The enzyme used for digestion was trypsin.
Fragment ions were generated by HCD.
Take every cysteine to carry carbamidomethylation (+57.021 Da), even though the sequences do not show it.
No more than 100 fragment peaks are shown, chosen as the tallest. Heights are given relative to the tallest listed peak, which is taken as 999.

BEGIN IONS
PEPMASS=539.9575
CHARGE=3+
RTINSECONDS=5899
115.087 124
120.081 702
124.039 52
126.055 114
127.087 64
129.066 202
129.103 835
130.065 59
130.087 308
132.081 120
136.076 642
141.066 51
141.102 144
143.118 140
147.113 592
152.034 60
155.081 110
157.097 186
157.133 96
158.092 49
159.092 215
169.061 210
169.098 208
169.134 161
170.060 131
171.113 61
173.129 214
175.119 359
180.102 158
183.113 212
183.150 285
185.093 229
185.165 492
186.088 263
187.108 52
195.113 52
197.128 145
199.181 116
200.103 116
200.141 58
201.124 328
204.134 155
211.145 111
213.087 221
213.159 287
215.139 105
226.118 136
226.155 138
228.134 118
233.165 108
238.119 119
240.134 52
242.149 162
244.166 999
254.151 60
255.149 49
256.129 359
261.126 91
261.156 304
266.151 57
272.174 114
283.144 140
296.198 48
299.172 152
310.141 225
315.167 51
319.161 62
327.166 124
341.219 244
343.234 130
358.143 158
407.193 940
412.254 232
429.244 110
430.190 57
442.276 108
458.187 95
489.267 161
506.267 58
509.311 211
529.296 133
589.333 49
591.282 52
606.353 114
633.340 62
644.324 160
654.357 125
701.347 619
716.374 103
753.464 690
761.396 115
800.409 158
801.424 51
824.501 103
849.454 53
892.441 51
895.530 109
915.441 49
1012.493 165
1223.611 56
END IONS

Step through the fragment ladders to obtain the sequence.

At charge 3+, a precursor m/z of 539.9575 gives a neutral mass of 1616.851 Da.

y series | from C-terminus | start H2O + H+ (19.018):
y1 147.113: +128.095 = K
y2 244.166: +97.053 = P
y3 343.234: +99.068 = V
y ion 529.296: +186.062 = a gap that fits W, or A + D, or E + G (order open)
y ion 644.324: +115.028 = maybe D
y ion 701.347: +57.023 = G
y ion 800.409: +99.062 = V
y ion 915.441: +115.032 = D
y ion 1012.493: +97.052 = P
From the final y ion to the full peptide (MH+): 605.36 = an unread stretch

Here is the b series, read from the N-terminus and starting from a proton (1.007):
b2 213.159: +212.152 = a gap that fits L/I + V (order open)
b3 341.219: +128.060 = Q
b4 412.254: +71.035 = A
b5 509.311: +97.057 = P
b6 606.353: +97.042 = P

Together the steps give (212.152 Da)QAPPPDVG(115.028 Da)(186.062 Da)VPK, with each open stretch written as its mass.

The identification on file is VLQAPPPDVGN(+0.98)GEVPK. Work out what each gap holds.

The gap of 212.152 is VL, calculated 212.152.
The gap of 115.028 is N(+0.98), calculated 115.027.
The gap of 186.062 is GE, calculated 186.064.
Calculated mass 1616.841 Da; observed 1616.851 Da.

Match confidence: 99%
Peak assignments:
129.103  y1-H2O
130.087  y1-NH3
147.113  y1
185.165  a2
213.159  b2
226.155  y2-H2O
244.166  y2
266.151  internal APP
310.141  internal PPD
341.219  b3
343.234  y3
407.193  internal PPPD
412.254  b4
509.311  b5
529.296  y5
589.333  b6-NH3
606.353  b6
644.324  y6
701.347  y7
800.409  y8
801.424  b8-NH3
915.441  y9
1012.493  y10